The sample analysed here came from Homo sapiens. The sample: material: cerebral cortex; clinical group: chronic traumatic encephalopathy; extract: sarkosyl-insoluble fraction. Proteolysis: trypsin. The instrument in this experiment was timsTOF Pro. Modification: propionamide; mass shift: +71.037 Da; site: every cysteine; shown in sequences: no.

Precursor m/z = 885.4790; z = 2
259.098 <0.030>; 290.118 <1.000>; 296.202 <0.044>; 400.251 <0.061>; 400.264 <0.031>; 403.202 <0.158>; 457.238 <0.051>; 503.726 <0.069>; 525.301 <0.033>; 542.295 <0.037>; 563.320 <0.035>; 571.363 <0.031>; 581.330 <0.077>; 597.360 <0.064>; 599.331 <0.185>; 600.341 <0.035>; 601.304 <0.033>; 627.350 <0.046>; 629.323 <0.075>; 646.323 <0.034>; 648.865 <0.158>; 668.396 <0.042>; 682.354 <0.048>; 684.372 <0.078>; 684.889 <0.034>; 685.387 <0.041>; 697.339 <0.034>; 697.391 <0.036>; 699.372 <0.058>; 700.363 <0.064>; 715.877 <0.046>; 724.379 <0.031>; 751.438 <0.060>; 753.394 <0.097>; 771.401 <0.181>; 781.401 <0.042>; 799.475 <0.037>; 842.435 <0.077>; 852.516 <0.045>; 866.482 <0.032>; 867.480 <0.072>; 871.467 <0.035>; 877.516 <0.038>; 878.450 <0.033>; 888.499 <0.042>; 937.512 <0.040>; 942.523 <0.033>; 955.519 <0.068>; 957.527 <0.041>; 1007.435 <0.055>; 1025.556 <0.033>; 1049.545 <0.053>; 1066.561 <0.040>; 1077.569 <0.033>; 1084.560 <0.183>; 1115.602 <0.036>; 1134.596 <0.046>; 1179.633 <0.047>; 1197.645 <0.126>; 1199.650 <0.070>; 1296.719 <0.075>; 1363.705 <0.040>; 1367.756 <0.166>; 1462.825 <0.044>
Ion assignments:
m/z 290.118: y2 +PC
m/z 403.202: y3 +L
m/z 629.323: b7
m/z 700.363: b8 +A
m/z 771.401: b9 +A
m/z 955.519: b11 +LA
m/z 1084.560: b12 +E
m/z 1197.645: b13 +L
m/z 1296.719: b14 +V
m/z 1367.756: b15 +A
m/z 682.354: b8-18
m/z 753.394: b9-18
m/z 866.482: b10-18
m/z 937.512: b11-18
m/z 1066.561: b12-18
m/z 1179.633: b13-18
m/z 1462.825: b16-18
Sequences that fit: {"LGSGSVQAALAELVALPC": "99%"}
PTMs: only the fixed ones
Chemical formula: C77H132N20O25S
Monoisotopic mass: 1768.9393 Da
Precursor mass error: +2.3 ppm
Explained intensity: 51%
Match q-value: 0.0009
Taxon: Homo sapiens
Peptide ends: one end was not made by the enzyme
Order not fixed by the main ion series: L1-Q7, L10-A11, P17-C18